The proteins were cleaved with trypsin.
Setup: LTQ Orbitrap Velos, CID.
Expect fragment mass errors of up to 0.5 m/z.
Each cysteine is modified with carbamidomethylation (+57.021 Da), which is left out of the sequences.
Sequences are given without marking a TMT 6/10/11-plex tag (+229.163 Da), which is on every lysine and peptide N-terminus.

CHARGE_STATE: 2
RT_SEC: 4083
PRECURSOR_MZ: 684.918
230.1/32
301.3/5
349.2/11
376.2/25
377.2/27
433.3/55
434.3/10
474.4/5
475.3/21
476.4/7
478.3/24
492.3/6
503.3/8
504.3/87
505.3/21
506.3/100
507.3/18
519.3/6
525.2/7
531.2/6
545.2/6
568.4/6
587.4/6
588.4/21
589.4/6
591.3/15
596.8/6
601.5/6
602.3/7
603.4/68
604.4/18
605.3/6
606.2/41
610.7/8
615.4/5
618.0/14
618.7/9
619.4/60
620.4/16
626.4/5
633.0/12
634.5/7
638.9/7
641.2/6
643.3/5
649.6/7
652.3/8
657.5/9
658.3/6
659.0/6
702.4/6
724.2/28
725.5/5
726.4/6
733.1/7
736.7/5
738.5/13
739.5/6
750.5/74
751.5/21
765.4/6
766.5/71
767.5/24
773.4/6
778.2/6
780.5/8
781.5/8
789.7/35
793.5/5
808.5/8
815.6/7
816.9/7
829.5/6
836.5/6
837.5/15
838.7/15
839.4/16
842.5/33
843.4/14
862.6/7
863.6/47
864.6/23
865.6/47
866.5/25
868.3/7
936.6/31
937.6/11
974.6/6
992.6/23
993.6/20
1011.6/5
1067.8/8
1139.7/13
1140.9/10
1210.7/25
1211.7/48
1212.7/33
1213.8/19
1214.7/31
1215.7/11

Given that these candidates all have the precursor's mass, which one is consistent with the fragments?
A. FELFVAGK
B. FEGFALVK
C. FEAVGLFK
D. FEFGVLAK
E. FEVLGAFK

Best fit: A

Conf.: 99%
Fragment matches: a1 = 349.2 | y1 = 376.2 | b1 = 377.2 | y2 = 433.3 | y2 isotope = 434.3 | a2 = 478.3 | y3 = 504.3 | y3 isotope = 505.3 | b2 = 506.3 | b2 isotope = 507.3 | a3 = 591.3 | b3-H2O = 601.5 | y4 = 603.4 | y4 isotope = 604.4 | b3 = 619.4 | b3 isotope = 620.4 | a4 = 738.5 | y5 = 750.5 | y5 isotope = 751.5 | b4 = 766.5 | b4 isotope = 767.5 | a5 = 837.5 | y6 = 863.6 | y6 isotope = 864.6 | b5 = 865.6 | b5 isotope = 866.5 | b6 = 936.6 | b6 isotope = 937.6 | y7-H2O = 974.6 | y7 = 992.6 | b7 = 993.6